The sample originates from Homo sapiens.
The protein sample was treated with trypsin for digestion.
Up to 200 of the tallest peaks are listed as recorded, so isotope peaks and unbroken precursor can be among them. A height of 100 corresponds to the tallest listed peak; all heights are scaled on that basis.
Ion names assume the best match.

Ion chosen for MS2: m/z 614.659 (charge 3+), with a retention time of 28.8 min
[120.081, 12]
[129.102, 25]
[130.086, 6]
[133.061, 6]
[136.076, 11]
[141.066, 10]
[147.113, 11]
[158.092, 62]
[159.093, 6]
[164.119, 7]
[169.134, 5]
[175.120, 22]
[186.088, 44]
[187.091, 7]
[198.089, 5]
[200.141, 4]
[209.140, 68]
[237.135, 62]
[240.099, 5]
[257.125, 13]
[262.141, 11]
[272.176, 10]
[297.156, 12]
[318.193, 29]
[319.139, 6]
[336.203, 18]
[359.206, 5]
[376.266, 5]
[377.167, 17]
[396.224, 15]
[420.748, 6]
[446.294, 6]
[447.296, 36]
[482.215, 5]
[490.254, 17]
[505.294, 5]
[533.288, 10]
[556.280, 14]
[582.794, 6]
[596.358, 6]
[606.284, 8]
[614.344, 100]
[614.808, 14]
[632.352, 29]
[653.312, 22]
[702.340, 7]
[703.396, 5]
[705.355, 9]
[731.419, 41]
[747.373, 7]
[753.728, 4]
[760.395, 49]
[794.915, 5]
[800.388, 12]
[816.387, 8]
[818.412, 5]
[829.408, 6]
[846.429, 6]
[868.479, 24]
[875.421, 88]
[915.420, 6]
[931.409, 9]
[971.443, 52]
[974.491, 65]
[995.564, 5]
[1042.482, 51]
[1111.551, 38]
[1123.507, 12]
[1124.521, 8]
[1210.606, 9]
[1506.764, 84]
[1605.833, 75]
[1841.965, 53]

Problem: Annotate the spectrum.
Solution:
y1 175.12
y8 760.40
y9 875.42
y10 974.49
y11 1111.55
y11(2+) 556.28
y12 1210.61
y14(2+) 705.36
y15 1506.76
y16 1605.83
b2 237.14
b3 336.20
b6 632.35
b7 731.42
b8 868.48
y1-NH3 158.09
y16-NH3(2+) 794.92
b3-H2O 318.19
a2 209.14
p 1841.97
int. GGA 186.09
int. PAQ 297.16
int. VPAQ 396.22
int. GGA M+1 187.09

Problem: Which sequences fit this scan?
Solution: HVVPAQVHVN[Deamidated]GGALASER
How sure: confident

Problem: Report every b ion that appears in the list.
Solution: b2, b3, b6, b7 and b8.

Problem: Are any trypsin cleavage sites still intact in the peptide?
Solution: Zero.

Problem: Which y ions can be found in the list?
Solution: y1, y8, y9, y10, y11, y12, y14, y15 and y16.